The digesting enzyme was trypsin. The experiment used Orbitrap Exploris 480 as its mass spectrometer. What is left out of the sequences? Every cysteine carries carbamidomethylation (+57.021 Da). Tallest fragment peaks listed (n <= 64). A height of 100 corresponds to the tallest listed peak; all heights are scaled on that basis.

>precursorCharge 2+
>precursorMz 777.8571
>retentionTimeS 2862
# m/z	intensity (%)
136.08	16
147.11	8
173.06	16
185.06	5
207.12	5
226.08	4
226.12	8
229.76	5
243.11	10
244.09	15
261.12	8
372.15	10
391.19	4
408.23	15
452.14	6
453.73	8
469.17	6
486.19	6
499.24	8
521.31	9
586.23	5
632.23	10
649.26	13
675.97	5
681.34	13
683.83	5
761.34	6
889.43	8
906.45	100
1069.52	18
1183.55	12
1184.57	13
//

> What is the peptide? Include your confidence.
#1 DGAQNYPQCLNFK, probability 99%

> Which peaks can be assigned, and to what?
147.11 -> y1 | 408.23 -> y3 | 521.31 -> y4 | 681.34 -> y5 | 906.45 -> y7 | 453.73 -> y7++ | 1069.52 -> y8 | 1183.55 -> y9 | 173.06 -> b2 | 244.09 -> b3 | 372.15 -> b4 | 486.19 -> b5 | 649.26 -> b6 | 391.19 -> y3-NH3 | 889.43 -> y7-NH3 | 226.08 -> b3-H2O | 469.17 -> b5-NH3 | 632.23 -> b6-NH3 | 226.12 -> internal PQ | 243.11 -> internal QN | 499.24 -> internal PQCL | 136.08 -> immonium Y